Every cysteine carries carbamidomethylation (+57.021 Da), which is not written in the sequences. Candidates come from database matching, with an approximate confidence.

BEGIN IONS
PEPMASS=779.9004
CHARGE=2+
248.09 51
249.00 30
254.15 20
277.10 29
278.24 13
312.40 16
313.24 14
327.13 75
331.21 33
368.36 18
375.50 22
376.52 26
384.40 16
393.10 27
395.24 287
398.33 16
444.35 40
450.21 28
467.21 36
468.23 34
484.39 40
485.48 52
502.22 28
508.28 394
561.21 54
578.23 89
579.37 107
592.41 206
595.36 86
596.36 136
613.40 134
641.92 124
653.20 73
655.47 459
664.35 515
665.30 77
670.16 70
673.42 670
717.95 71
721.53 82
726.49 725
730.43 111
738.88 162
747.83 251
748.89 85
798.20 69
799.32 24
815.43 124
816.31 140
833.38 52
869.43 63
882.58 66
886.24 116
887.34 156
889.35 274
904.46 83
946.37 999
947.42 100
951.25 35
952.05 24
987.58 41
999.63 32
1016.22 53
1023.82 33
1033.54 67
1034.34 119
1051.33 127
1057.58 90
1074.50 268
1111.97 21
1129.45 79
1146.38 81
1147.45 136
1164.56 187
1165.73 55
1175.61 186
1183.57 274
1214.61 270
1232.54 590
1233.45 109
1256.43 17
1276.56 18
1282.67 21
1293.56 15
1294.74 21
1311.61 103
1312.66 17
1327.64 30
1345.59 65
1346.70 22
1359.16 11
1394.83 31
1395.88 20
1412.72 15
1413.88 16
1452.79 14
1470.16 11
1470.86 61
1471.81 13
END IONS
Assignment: VNIGTQGYAFIM(ox)TK (almost certain, 99%)
PTMs: oxidation on M12
Molecular formula: C70H111N17O21S
Monoisotopic mass: 1557.7861 Da
Bond coverage: 13 of 13
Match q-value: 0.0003
Protein: Methyl-accepting chemotaxis protein McpA (mcpA, P39214)
Order not shown by the fragments: none
Matched peaks: 248.09 y2; 327.13 b3; 395.24 y3; 467.21 b5-H2O; 508.28 y4; 579.37 y10-H2O++; 595.36 b6-H2O; 596.36 b6-NH3; 613.40 b6; 653.20 b7-NH3; 655.47 y5; 664.35 y12-H2O++; 670.16 b7; 673.42 y12++; 721.53 y13-H2O++; 726.49 y6; 730.43 y13++; 815.43 b8-H2O; 816.31 b8-NH3; 833.38 b8; 887.34 b9-NH3; 889.35 y7; 904.46 b9; 946.37 y8; 947.42 y8 13C; 1033.54 b10-H2O; 1034.34 b10-NH3; 1051.33 b10; 1057.58 y9-NH3; 1074.50 y9; 1147.45 b11-NH3; 1164.56 b11; 1165.73 b11 13C; 1175.61 y10; 1214.61 y11-H2O; 1232.54 y11; 1233.45 y11 13C; 1294.74 b12-NH3; 1311.61 b12; 1312.66 b12 13C; 1327.64 y12-H2O; 1345.59 y12; 1346.70 y12 13C; 1394.83 b13-H2O; 1395.88 b13-H2O 13C; 1412.72 b13; 1413.88 b13 13C

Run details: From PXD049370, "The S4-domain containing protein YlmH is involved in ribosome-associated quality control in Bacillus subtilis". This one is from Bacillus subtilis subsp. subtilis str. 168. Conditions of this sample: strain: 168; material: cells; medium: LB; extract: anti-FLAG affinity pull-down, in-gel tryptic digest. enzyme=trypsin. Instrument: Q Exactive Plus. Fragment masses are of low resolution, good to about 0.5 m/z.